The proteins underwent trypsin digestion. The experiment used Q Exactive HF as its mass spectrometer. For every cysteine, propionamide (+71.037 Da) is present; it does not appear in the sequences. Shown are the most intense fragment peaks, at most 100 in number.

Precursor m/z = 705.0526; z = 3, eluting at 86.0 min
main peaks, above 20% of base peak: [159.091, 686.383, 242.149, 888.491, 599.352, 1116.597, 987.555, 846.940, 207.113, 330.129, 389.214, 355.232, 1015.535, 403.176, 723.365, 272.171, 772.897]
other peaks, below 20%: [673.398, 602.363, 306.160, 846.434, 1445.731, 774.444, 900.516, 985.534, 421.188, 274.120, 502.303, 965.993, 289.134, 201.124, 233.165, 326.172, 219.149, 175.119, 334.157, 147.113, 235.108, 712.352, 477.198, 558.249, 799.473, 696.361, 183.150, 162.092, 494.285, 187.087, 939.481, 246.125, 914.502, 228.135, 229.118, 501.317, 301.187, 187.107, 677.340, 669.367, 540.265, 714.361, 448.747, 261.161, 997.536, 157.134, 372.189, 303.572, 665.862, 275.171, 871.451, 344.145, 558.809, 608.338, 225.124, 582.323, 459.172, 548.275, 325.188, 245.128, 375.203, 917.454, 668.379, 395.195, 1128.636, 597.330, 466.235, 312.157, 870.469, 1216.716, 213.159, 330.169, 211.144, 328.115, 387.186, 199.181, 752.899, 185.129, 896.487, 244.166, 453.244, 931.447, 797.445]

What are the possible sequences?
1. IQIFPIDSAIDTISPLNQK - 0.90

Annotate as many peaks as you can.
y6 = 686.383 | b2 = 242.149 | b5 = 599.352 | y3 = 389.214 | b3 = 355.232 | y9 = 1015.535 | y8 = 900.516 | b9 = 985.534 | b4 = 502.303 | int. PID = 326.172 | y1 = 147.113 | y7 = 799.473 | b8 = 914.502 | y6-NH3 = 669.367 | y9-H2O = 997.536 | y3-NH3 = 372.189 | y2 = 275.171 | y16-NH3(2+) = 871.451 | b2-NH3 = 225.124 | b5-NH3 = 582.323 | int. PLN = 325.188 | y6-H2O = 668.379 | y10 = 1128.636 | int. IDSA = 387.186 | b8-H2O = 896.487 | int. PLNQ = 453.244
Probably co-isolated: FSWFVDDVEVNTATTKPR, charge 3, m/z 704.68; its peaks: y1 = 175.119 | b2 = 235.108 | y2 = 272.171 | b3 = 421.188 | y4 = 501.317 | y5 = 602.363 | y6 = 673.398 | y7 = 774.444 | y8 = 888.491 | y9 = 987.555 | y10 = 1116.597 | y13 = 1445.731